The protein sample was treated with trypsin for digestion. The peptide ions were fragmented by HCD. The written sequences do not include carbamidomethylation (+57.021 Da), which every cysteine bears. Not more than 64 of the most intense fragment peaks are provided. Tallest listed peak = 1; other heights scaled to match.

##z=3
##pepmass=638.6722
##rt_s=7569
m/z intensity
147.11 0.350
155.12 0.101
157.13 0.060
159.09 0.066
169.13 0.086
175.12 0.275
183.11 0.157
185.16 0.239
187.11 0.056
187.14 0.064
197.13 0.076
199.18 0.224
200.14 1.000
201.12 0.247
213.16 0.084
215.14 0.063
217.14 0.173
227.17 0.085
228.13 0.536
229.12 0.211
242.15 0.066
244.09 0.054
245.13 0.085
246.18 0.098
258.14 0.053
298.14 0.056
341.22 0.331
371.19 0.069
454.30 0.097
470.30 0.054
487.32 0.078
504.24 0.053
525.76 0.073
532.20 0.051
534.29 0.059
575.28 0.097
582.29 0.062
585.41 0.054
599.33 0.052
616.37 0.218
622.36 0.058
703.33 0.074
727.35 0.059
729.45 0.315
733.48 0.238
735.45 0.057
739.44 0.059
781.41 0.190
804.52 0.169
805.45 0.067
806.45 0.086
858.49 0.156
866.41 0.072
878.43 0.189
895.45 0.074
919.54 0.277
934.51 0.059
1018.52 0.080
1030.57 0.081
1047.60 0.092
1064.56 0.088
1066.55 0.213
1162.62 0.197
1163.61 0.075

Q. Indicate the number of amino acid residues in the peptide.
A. Residues: 16.

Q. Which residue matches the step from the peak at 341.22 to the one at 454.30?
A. gap=113.08; residue=leucine or isoleucine (L/I); residue mass=113.08

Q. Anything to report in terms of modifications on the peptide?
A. No reportable modification.

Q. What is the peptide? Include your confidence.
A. NILIVDNNCELEQLVK
ID confidence: high
Could also be: none in contention

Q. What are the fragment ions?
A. 147.11 -> y(1); 200.14 -> a(2); 228.13 -> b(2); 246.18 -> y(2); 341.22 -> b(3); 371.19 -> LEQ internal; 454.30 -> b(4); 487.32 -> y(4); 616.37 -> y(5); 729.45 -> y(6); 858.49 -> y(7); 1018.52 -> y(8)